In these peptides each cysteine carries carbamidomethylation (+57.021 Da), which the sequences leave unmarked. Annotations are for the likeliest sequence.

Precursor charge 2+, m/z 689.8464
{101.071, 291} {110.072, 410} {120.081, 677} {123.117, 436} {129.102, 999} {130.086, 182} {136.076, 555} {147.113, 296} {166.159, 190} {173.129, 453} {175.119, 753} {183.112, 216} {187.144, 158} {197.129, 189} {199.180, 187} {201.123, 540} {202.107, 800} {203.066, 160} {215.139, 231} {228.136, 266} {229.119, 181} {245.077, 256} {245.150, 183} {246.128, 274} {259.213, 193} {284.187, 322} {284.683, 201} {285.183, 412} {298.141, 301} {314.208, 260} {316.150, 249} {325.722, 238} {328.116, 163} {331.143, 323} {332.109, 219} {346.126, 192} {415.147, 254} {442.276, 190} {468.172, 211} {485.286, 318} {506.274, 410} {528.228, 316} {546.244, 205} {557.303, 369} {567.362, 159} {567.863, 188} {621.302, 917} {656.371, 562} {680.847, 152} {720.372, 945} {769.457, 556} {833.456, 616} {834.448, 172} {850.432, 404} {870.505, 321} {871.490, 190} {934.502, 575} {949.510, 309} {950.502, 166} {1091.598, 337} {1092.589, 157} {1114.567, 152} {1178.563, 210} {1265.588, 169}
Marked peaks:
175.119 y1 +R
506.274 y4 +IM[Oxidation]A
621.302 y5 +D
720.372 y6 +V
833.456 y7 +L
934.502 y8 +T
1178.563 y10 +DE
201.123 b2 +LS
316.150 b3 +D
546.244 b5 +ET
442.276 y4-CH4SO
557.303 y5-CH4SO
656.371 y6-CH4SO
769.457 y7-CH4SO
870.505 y8-CH4SO
1114.567 y10-CH4SO
183.112 b2-H2O
298.141 b3-H2O
528.228 b5-H2O
173.129 a2
680.847 p-H2O^2+
314.208 internal-TLV
328.116 internal-DET-H2O
332.109 internal-SDE
346.126 internal-DET
Rank 1: LSDETLVDIM[Oxidation]AR
Match probability: 99%
Next best: none
PTMs: oxidation on M10 | Monoisotopic mass: 1377.6810 Da | Species: Mus musculus | Measured neutral mass: 1377.678 Da

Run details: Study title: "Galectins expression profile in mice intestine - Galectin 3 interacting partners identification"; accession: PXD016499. Source organism: Mus musculus. Experimental condition: strain: C57BL/6; material: jejunum enterocytes. Proteins were subjected to digestion with trypsin. These are HCD spectra.